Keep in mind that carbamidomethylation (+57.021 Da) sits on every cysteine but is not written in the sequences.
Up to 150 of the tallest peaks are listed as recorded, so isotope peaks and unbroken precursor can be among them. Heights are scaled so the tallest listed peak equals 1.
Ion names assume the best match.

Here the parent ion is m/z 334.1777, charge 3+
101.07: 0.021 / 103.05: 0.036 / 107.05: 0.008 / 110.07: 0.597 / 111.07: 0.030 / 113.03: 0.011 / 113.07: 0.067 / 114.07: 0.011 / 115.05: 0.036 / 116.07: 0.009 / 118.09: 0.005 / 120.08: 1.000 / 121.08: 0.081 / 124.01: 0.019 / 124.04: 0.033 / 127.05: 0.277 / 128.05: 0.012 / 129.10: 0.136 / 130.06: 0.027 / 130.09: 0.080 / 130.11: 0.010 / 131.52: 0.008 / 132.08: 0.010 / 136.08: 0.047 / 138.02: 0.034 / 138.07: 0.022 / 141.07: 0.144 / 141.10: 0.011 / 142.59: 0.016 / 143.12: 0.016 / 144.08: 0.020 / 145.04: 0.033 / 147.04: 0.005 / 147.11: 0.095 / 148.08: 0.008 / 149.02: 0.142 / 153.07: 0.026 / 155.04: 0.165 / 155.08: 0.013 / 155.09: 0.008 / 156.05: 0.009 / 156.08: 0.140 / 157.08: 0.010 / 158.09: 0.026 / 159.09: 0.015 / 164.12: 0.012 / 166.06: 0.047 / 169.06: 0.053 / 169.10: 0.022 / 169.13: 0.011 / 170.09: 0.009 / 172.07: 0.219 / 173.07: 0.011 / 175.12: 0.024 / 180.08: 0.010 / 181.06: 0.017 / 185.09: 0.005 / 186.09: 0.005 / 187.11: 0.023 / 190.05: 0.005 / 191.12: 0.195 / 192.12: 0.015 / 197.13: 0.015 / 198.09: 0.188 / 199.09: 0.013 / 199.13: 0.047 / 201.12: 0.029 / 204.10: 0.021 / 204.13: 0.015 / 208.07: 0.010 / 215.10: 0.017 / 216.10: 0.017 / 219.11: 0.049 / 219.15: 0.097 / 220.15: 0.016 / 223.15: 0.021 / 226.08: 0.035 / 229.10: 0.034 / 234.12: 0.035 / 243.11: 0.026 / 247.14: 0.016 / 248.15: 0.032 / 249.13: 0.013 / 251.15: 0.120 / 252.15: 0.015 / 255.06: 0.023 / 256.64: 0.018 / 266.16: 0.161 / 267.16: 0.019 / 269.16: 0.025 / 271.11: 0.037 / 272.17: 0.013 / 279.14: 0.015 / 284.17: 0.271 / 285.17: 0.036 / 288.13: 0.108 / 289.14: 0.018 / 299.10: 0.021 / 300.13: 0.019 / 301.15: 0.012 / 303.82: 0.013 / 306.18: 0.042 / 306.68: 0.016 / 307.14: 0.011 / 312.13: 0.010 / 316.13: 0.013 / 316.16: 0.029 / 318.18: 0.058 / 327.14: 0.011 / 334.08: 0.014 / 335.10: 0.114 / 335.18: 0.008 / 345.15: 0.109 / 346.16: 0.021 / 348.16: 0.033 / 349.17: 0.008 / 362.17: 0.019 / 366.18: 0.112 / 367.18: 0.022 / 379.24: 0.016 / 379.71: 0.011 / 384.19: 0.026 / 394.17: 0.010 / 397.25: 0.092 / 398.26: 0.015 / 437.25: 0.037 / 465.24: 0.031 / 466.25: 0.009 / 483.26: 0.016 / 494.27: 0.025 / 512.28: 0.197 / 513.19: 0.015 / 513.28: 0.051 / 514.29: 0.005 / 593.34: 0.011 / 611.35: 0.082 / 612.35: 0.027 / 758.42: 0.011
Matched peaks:
  147.11 y1+
  284.17 y2+
  142.59 y2++
  397.25 y3+
  199.13 y3++
  512.28 y4+
  256.64 y4++
  611.35 y5+
  306.18 y5++
  758.42 y6+
  379.71 y6++
  172.07 b2+
  243.11 b3+
  129.10 y1-H2O+
  130.09 y1-NH3+
  266.16 y2-H2O+
  379.24 y3-H2O+
  494.27 y4-H2O+
  593.34 y5-H2O+
  155.04 b2-NH3+
  226.08 b3-NH3+
  144.08 a2+
  158.09 internal NA-CO
  186.09 internal NA
  187.11 internal VD-CO
  191.12 internal AF-CO
  215.10 internal VD
  219.11 internal AF
  219.15 internal FV-CO
  223.15 internal IH-CO
  247.14 internal FV
  251.15 internal IH
  318.18 internal AFV
  362.17 internal FVD
  366.18 internal DIH
  465.24 internal VDIH
  110.07 imm H
  120.08 imm F
  111.07 imm H iso1
  121.08 imm F iso1
  130.11 y1-H2O+ iso1
  156.05 b2-NH3+ iso1
  173.07 b2+ iso1
  192.12 internal AF-CO iso1
  220.15 internal FV-CO iso1
  252.15 internal IH iso1
  267.16 y2-H2O+ iso1
  285.17 y2+ iso1
  306.68 y5++ iso1
  367.18 internal DIH iso1
  398.26 y3+ iso1
  466.25 internal VDIH iso1
  513.28 y4+ iso1
  514.29 y4+ iso2
  612.35 y5+ iso1
Peptide call: GNAFVDIHK
Conf.: 0.99
Monoisotopic mass: 999.5138 Da; Error: -2.5 ppm; Explained intensity: 63%; Backbone bonds with an ion: 7 of 8; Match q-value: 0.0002; Order not fixed by the main ion series: G1-N2

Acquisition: Sample source (organism): Rattus norvegicus. Sample conditions: method: nanoLC-MS/MS, data-dependent acquisition, label-free. Digestion enzyme: trypsin.